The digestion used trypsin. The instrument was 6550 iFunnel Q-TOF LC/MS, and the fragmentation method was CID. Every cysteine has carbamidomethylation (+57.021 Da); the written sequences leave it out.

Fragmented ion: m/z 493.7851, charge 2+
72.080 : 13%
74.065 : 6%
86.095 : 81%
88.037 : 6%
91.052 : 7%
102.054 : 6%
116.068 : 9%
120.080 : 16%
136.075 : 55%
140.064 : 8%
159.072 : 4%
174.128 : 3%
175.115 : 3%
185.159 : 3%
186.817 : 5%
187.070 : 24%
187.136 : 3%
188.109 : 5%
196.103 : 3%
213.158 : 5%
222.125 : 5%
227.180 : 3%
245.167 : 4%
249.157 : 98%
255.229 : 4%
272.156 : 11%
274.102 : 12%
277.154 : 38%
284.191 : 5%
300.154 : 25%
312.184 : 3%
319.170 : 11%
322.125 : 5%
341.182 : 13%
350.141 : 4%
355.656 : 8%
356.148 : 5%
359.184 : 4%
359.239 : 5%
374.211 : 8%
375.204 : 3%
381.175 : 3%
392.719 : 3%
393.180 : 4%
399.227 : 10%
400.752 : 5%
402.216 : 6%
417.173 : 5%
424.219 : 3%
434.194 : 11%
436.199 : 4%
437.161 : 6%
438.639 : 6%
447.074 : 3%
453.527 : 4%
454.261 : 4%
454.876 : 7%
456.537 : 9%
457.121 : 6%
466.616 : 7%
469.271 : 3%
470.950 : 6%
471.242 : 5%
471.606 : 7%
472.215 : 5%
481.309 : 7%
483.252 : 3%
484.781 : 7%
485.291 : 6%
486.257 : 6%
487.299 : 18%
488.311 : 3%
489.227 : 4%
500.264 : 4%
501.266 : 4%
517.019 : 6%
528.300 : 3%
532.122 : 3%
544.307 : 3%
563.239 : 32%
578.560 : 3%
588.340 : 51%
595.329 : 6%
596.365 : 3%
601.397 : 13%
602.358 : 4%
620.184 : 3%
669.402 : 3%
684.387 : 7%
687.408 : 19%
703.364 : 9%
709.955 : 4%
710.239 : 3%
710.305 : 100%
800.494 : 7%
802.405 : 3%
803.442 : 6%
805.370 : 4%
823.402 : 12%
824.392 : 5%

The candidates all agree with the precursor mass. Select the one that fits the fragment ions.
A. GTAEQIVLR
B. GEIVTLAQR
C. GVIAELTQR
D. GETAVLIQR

Option B, GEIVTLAQR.

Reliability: 99%
Marked peaks:
86.095 → imm L/I
588.340 → y5
300.154 → b3
187.070 → b2
687.408 → y6
487.299 → y4
72.080 → imm V
272.156 → a3
399.227 → b4
374.211 → y3
684.387 → b7
484.781 → precursor-18^2
800.494 → y7
102.054 → imm E
595.329 → b6-18
400.752 → y7^2
159.072 → a2
500.264 → b5
669.402 → y6-18
175.115 → y1